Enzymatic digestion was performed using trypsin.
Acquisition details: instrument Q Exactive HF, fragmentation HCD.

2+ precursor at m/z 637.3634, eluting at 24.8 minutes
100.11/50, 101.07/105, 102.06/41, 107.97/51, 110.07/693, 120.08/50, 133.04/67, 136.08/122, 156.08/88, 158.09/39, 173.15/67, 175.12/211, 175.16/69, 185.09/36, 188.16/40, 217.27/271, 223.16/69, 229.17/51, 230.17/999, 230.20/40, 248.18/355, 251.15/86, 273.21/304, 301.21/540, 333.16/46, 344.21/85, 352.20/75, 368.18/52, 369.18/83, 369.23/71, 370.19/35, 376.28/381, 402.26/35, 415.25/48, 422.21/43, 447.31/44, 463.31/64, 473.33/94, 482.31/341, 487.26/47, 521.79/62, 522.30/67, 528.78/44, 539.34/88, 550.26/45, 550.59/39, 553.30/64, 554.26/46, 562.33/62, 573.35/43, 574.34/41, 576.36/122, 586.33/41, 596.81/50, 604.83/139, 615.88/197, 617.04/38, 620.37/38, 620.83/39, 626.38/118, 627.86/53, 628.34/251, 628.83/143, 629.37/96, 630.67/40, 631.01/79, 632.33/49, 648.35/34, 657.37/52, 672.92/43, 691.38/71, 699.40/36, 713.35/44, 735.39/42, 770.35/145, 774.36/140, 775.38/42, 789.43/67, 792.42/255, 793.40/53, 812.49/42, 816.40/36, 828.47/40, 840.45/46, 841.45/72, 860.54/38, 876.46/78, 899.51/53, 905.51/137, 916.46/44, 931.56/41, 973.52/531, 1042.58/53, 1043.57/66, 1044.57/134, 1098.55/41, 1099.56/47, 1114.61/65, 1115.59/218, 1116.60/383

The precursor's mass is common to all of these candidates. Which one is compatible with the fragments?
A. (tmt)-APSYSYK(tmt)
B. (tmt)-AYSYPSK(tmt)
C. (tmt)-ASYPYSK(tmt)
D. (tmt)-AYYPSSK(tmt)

It's A: (tmt)-APSYSYK(tmt). Totals of matched b and y ions: 10 for A, 5 for B, 7 for C and 5 for D.

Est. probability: 99%
Annotation: 136.08: immonium Y | 230.17: whole tag | 273.21: a1 | 301.21: b1 | 376.28: y1 | 487.26: y6 2+ | 539.34: y2 | 620.37: a4 | 626.38: y3 | 648.35: b4 | 735.39: b5 | 789.43: y4 | 876.46: y5 | 973.52: y6